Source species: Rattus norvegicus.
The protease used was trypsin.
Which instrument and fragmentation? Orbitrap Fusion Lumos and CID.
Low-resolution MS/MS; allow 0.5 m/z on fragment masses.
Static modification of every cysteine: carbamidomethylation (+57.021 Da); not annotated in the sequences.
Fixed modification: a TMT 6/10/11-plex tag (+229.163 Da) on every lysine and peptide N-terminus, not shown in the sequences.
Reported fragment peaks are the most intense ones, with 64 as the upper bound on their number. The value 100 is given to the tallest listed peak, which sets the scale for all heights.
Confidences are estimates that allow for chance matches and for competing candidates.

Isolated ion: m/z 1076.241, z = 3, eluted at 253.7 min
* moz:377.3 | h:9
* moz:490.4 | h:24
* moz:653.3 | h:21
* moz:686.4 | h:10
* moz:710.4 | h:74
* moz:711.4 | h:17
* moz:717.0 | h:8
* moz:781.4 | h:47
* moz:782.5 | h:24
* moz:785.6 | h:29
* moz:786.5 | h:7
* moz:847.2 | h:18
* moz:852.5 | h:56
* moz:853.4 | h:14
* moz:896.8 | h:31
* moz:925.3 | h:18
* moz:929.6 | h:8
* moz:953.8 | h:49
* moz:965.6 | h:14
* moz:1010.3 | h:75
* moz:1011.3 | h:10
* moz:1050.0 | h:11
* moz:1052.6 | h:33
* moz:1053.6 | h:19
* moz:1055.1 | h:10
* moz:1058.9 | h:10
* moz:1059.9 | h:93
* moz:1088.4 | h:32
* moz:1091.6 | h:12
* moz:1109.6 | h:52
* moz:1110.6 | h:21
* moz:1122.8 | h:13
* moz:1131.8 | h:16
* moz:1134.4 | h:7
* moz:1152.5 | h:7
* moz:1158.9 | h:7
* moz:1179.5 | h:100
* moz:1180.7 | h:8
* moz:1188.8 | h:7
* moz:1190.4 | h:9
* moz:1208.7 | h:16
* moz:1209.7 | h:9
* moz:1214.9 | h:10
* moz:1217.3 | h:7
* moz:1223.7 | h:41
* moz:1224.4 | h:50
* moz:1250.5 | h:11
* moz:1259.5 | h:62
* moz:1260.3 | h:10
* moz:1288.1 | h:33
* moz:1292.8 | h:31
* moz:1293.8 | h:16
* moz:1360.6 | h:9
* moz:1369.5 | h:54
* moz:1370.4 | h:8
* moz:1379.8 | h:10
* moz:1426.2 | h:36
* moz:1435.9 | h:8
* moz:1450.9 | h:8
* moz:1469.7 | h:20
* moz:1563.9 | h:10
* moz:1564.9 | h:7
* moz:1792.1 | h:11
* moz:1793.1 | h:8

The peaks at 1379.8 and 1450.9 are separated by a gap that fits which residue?
Taking the difference yields 71.1, in agreement with alanine (A), residue mass 71.0.

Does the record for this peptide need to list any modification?
No, none.

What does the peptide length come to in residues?
31 residues in total.

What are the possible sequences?
GQSALVGSSYISALEVGGLVGSIAAGYLSDR - very strong, 99%

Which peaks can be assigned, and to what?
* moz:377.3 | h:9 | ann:y3
* moz:490.4 | h:24 | ann:y4
* moz:653.3 | h:21 | ann:y5
* moz:686.4 | h:10 | ann:b5
* moz:710.4 | h:74 | ann:y6
* moz:711.4 | h:17 | ann:y6+i
* moz:717.0 | h:8 | ann:n/a
* moz:781.4 | h:47 | ann:y7
* moz:782.5 | h:24 | ann:y7+i
* moz:785.6 | h:29 | ann:b6
* moz:786.5 | h:7 | ann:b6+i
* moz:847.2 | h:18 | ann:b15^2
* moz:852.5 | h:56 | ann:y8
* moz:853.4 | h:14 | ann:y8+i
* moz:896.8 | h:31 | ann:b16^2
* moz:925.3 | h:18 | ann:b17^2
* moz:929.6 | h:8 | ann:b8
* moz:953.8 | h:49 | ann:b18^2
* moz:965.6 | h:14 | ann:y9
* moz:1010.3 | h:75 | ann:b19^2
* moz:1011.3 | h:10 | ann:n/a
* moz:1050.0 | h:11 | ann:n/a
* moz:1052.6 | h:33 | ann:y10
* moz:1053.6 | h:19 | ann:y10+i
* moz:1055.1 | h:10 | ann:n/a
* moz:1058.9 | h:10 | ann:n/a
* moz:1059.9 | h:93 | ann:b20^2
* moz:1088.4 | h:32 | ann:b21^2
* moz:1091.6 | h:12 | ann:y11-18
* moz:1109.6 | h:52 | ann:y11
* moz:1110.6 | h:21 | ann:y11+i
* moz:1122.8 | h:13 | ann:b22-18^2
* moz:1131.8 | h:16 | ann:b22^2
* moz:1134.4 | h:7 | ann:n/a
* moz:1152.5 | h:7 | ann:n/a
* moz:1158.9 | h:7 | ann:n/a
* moz:1179.5 | h:100 | ann:b23-18^2 or b10
* moz:1180.7 | h:8 | ann:n/a
* moz:1188.8 | h:7 | ann:n/a
* moz:1190.4 | h:9 | ann:n/a
* moz:1208.7 | h:16 | ann:y12
* moz:1209.7 | h:9 | ann:y12+i
* moz:1214.9 | h:10 | ann:b24-18^2
* moz:1217.3 | h:7 | ann:n/a
* moz:1223.7 | h:41 | ann:b24^2
* moz:1224.4 | h:50 | ann:n/a
* moz:1250.5 | h:11 | ann:b25-18^2
* moz:1259.5 | h:62 | ann:b25^2
* moz:1260.3 | h:10 | ann:n/a
* moz:1288.1 | h:33 | ann:b26^2
* moz:1292.8 | h:31 | ann:b11
* moz:1293.8 | h:16 | ann:b11+i
* moz:1360.6 | h:9 | ann:n/a
* moz:1369.5 | h:54 | ann:b27^2
* moz:1370.4 | h:8 | ann:n/a
* moz:1379.8 | h:10 | ann:b12
* moz:1426.2 | h:36 | ann:b28^2
* moz:1435.9 | h:8 | ann:y15
* moz:1450.9 | h:8 | ann:b13
* moz:1469.7 | h:20 | ann:b29^2
* moz:1563.9 | h:10 | ann:b14
* moz:1564.9 | h:7 | ann:b14+i
* moz:1792.1 | h:11 | ann:b16
* moz:1793.1 | h:8 | ann:b16+i

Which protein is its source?
Solute carrier family 37 member 4 (Slc37a4, A0A0G2JTY3), residues 261 to 291.